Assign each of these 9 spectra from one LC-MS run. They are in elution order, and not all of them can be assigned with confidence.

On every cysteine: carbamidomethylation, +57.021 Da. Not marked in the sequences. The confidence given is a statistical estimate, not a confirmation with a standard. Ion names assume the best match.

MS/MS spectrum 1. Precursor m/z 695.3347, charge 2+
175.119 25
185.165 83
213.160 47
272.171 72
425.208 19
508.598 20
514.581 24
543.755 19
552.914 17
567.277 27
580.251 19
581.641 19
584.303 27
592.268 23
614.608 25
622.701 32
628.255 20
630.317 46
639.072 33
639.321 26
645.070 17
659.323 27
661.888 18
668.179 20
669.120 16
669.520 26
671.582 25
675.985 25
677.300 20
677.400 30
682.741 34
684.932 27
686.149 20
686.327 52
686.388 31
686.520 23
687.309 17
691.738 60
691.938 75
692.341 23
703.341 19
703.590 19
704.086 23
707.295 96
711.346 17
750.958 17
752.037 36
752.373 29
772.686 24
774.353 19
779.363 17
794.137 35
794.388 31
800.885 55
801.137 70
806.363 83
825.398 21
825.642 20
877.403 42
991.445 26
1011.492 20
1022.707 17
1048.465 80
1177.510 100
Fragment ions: 175.119 is y1; 185.165 is a2; 213.160 is b2; 567.277 is b6-NH3; 580.251 is y11-H2O++; 584.303 is b6; 592.268 is y5; 686.327 is prec-H2O++; 707.295 is y6; 806.363 is y7; 877.403 is y8; 991.445 is y9; 1048.465 is y10; 1177.510 is y11
Sequence: LVEGNAVDTN[Deamidated]NSR
ID confidence: 70%
Other possibilities: LVEGNAVDTNN[Deamidated]SR 25%
These differ only in where the modification sits.

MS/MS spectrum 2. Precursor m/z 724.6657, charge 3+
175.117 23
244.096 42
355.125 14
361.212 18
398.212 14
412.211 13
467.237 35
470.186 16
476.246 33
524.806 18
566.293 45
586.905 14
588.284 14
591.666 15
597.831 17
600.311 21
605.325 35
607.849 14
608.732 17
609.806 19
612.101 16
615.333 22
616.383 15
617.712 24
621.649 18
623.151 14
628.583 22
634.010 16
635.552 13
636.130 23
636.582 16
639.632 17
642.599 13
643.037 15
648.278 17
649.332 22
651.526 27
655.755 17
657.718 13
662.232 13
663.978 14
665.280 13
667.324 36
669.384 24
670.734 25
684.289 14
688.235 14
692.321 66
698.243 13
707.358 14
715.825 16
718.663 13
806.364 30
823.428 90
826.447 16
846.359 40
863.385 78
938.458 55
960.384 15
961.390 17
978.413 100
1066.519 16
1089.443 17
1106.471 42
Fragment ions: 175.117 is y1; 476.246 is y4; 566.293 is b5; 649.332 is b6-H2O; 692.321 is y6; 718.663 is prec-H2O+++; 806.364 is y7; 823.428 is b8; 846.359 is y8-NH3; 863.385 is y8; 938.458 is b9; 961.390 is y9-NH3; 978.413 is y9; 1066.519 is b10; 1089.443 is y10-NH3; 1106.471 is y10
Sequence: DTLHVTGVDQQN[Deamidated]GNSEDSVR
ID confidence: 99%
Other possibilities: nothing close
Monoisotopic mass: 2170.9727 Da
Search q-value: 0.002

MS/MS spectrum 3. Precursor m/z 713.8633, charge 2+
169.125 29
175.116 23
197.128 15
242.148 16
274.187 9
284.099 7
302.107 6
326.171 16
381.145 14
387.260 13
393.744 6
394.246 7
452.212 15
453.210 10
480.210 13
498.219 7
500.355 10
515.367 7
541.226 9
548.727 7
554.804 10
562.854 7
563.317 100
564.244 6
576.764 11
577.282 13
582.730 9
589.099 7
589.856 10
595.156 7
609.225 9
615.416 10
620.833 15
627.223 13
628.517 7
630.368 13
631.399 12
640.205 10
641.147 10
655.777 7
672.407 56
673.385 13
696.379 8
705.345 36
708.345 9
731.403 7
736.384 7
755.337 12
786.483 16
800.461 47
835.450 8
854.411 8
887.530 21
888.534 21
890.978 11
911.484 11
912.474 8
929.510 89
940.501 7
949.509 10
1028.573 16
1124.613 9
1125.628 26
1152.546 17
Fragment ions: 175.116 is y1; 197.128 is int PV; 274.187 is y2; 326.171 is int PVQ[Deamidated]; 381.145 is b4-H2O; 480.210 is b5-H2O; 498.219 is b5; 500.355 is y4; 554.804 is y10-NH3++; 563.317 is y10++; 620.833 is y11++; 672.407 is y6; 705.345 is prec-NH3++; 800.461 is y7; 911.484 is y8-H2O; 912.474 is y8-NH3; 929.510 is y8; 1028.573 is y9; 1125.628 is y10
Sequence: EGDPVQ[Deamidated]QGDLLVR
ID confidence: 98%
Other possibilities: nothing close
Monoisotopic mass: 1425.7100 Da
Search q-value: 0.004

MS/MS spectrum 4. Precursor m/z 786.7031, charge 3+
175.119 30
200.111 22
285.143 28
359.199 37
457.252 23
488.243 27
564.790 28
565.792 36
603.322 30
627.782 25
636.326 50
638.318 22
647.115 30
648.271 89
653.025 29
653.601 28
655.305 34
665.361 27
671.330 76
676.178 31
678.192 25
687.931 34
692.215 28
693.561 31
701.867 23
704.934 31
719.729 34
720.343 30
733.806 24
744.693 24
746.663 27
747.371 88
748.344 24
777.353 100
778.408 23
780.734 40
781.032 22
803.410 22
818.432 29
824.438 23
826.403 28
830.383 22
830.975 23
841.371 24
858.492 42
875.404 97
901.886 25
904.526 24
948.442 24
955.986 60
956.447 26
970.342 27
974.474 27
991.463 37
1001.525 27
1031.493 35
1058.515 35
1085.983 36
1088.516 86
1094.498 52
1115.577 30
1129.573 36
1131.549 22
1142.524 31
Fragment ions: 175.119 is y1; 488.243 is y4; 648.271 is y5; 655.305 is b12-H2O++; 781.032 is prec-NH3+++; 875.404 is y7; 974.474 is y8; 1031.493 is y9; 1085.983 is y19-NH3++; 1088.516 is y10; 1094.498 is y19++; 1142.524 is b10
Sequence: GLGFFREN[Deamidated]GYQGGVQVCESPR
ID confidence: 90%
Other possibilities: nothing close
Monoisotopic mass: 2357.0859 Da
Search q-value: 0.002

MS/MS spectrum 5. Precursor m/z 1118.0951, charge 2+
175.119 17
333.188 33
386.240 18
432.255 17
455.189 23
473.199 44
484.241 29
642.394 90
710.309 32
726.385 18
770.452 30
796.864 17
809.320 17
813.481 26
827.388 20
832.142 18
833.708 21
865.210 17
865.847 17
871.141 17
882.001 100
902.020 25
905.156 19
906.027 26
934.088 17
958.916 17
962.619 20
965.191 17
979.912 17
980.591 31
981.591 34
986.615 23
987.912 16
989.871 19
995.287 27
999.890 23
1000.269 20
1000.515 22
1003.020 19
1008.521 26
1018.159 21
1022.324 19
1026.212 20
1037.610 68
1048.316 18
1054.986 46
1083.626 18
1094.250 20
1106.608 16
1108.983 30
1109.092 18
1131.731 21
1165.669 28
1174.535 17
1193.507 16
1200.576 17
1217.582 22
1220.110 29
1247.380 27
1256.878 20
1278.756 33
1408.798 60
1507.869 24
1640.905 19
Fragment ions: 175.119 is y1; 333.188 is y3; 432.255 is y4; 455.189 is b6-H2O; 473.199 is b6; 484.241 is int PSAVE; 642.394 is y6; 710.309 is b9-H2O; 770.452 is y7; 827.388 is b10; 980.591 is y9; 981.591 is y9 13C; 1037.610 is y10; 1165.669 is y11; 1278.756 is y12
Sequence: ADASGAPSAVELQGPLQPLVGTR as its M+1 isotope
ID confidence: 99%
Other possibilities: nothing close
Monoisotopic mass: 2233.1703 Da
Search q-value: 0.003

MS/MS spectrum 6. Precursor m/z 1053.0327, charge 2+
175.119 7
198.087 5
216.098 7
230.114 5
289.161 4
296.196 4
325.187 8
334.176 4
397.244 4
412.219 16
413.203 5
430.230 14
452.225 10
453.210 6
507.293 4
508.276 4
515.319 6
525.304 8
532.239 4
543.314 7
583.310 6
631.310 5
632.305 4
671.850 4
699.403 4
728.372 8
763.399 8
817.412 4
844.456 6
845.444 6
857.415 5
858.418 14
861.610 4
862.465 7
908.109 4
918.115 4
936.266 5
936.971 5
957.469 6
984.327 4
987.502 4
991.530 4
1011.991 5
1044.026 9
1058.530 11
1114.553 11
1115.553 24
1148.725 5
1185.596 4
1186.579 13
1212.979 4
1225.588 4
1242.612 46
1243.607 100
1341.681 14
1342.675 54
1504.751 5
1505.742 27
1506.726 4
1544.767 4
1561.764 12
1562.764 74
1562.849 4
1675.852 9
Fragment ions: -
Sequence: unidentified

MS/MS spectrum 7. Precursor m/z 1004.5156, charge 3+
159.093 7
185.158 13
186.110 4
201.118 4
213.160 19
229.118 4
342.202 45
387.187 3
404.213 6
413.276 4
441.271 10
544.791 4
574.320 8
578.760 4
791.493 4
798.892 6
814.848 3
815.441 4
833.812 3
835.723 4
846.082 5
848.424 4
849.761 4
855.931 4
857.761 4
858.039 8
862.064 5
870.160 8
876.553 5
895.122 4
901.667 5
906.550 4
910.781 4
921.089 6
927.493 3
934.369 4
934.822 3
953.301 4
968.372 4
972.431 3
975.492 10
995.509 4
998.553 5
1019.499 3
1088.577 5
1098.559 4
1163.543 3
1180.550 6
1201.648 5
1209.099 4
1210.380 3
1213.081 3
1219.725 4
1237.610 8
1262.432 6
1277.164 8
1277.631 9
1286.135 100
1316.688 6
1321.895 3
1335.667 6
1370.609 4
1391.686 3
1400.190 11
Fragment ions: 213.160 is b2; 229.118 is int VE; 342.202 is b3; 387.187 is y3-NH3; 404.213 is y3; 413.276 is a4; 441.271 is b4; 544.791 is y9++; 574.320 is y5; 798.892 is b15++; 848.424 is b16++; 975.492 is y8; 1088.577 is y9; 1209.099 is y21++; 1237.610 is y22++; 1277.631 is y23-NH3++; 1286.135 is y23++; 1316.688 is y11; 1335.667 is y24++; 1391.686 is y25-NH3++; 1400.190 is y25++
Sequence: IVEVPGGPNRN[Deamidated]NYANVDLICQIAVQEK
ID confidence: 30%
Other possibilities: IVEVPGGPN[Deamidated]RNNYANVDLICQIAVQEK 20%; IVEVPGGPNRNNYAN[Deamidated]VDLICQIAVQEK 20%; IVEVPGGPNRNN[Deamidated]YANVDLICQIAVQEK 20%
These differ only in where the modification sits.

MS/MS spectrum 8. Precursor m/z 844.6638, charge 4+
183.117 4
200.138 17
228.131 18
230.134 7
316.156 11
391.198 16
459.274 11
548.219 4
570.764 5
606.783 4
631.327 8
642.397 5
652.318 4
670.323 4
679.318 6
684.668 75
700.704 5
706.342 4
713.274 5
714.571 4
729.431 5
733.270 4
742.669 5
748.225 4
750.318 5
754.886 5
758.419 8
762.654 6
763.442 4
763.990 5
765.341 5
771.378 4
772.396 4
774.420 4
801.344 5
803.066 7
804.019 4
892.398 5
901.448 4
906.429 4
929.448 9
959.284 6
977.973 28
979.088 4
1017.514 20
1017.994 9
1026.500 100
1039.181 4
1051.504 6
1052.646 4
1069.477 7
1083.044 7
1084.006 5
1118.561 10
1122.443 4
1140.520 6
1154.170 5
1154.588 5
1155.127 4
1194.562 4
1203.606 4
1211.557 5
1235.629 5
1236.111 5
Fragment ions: 200.138 is a2; 228.131 is b2; 391.198 is b3; 459.274 is y3; 631.327 is y5; 652.318 is y18+++; 684.668 is y19+++; 906.429 is b8; 929.448 is y17++; 977.973 is y18++; 1017.994 is y19-NH3++; 1026.500 is y19++; 1069.477 is b9; 1083.044 is y20++; 1118.561 is y21++; 1140.520 is b10; 1211.557 is b11
Sequence: NLYLSAEDYAALPPGVVSGHFEEAVN[Deamidated]GDQRR
ID confidence: 75%
Other possibilities: nothing close

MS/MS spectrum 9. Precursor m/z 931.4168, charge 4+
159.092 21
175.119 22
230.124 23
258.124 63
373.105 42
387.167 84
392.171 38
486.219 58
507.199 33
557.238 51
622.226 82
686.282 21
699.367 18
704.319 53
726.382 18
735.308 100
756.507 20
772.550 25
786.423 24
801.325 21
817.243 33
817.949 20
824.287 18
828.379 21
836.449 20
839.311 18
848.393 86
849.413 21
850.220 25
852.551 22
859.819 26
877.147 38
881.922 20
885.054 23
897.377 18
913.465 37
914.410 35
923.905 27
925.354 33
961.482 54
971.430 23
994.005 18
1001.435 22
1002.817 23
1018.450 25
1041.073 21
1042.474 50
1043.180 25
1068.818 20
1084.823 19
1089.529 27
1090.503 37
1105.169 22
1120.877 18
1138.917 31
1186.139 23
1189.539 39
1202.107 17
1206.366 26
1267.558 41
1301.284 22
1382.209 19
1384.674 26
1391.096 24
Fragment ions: 159.092 is imm(W); 175.119 is y1; 258.124 is b2; 387.167 is b3; 392.171 is y3; 507.199 is y4; 557.238 is int PCDIA; 622.226 is y5; 735.308 is y6; 848.393 is y7; 961.482 is y8; 971.430 is b8; 1042.474 is b9; 1089.529 is y9; 1189.539 is b10; 1267.558 is y22++
Sequence: AWEVPCDIAFPCATQNEISEEDAQLLIDN[Deamidated]GCR
ID confidence: 90%
Other possibilities: nothing close
Monoisotopic mass: 3721.6335 Da
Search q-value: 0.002

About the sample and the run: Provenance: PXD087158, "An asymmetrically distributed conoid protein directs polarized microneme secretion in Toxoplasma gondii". Sample source (organism): Toxoplasma gondii ME49. Proximity-labelling proteomics in Toxoplasma gondii to map protein neighbourhoods of the inner conoid. CF5-TurboID samples were compared with cytosolic TurboID controls, and N- and C-terminal ICAT TurboID fusions were compared with matching controls, with two to three biological replicates each. Recorded for this sample: extract: streptavidin enrichment of biotinylated proteins, in-gel tryptic digest. The digest was prepared with trypsin.